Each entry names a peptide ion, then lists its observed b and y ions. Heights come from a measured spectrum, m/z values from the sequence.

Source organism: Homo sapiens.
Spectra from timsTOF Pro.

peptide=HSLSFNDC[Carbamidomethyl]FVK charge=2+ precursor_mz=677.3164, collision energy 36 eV
<pre>
553.280:9120 (y4);
572.283:6664 (b5);
668.307:7367 (y5);
782.350:7631 (y6);
801.353:9999 (b7);
961.383:2983 (b8);
1016.451:4299 (y8);
1216.567:7016 (y10)
</pre>

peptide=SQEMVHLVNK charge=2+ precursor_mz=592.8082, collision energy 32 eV
<pre>
216.098:2145 (b2);
345.140:3530 (b3);
360.224:4257 (y3);
473.308:8481 (y4);
476.181:1914 (b4);
575.249:9340 (b5);
610.367:7460 (y5);
709.436:7489 (y6);
712.308:6733 (b6);
825.392:3498 (b7);
840.476:8285 (y7);
924.461:3266 (b8);
969.519:9999 (y8);
1038.504:3169 (b9)
</pre>

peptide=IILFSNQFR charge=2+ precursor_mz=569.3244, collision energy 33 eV
<pre>
227.175:3137 (b2);
322.187:4311 (y2);
340.259:2895 (b3);
487.328:3034 (b4);
564.289:2103 (y4);
651.321:1241 (y5);
688.403:3137 (b6);
798.389:3103 (y6);
911.473:9999 (y7);
1024.557:1517 (y8)
</pre>

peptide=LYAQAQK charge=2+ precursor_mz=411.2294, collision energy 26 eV
<pre>
275.171:6157 (y2);
346.208:5229 (y3);
474.267:3610 (y4);
545.304:9677 (y5);
675.346:1528 (b6);
708.367:9999 (y6)
</pre>

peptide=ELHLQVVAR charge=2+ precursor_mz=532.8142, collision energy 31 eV
<pre>
243.134:2588 (b2);
380.193:4045 (b3);
444.293:5727 (y4);
493.277:3342 (b4);
572.352:8969 (y5);
621.336:2386 (b5);
685.436:9999 (y6);
720.404:2312 (b6);
819.472:1935 (b7);
822.494:5151 (y7);
935.578:1256 (y8)
</pre>

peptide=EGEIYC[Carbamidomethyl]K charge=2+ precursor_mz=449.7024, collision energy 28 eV
<pre>
307.143:9999 (y2);
470.207:4838 (y3);
583.291:5483 (y4);
712.333:4194 (y5);
769.355:1290 (y6)
</pre>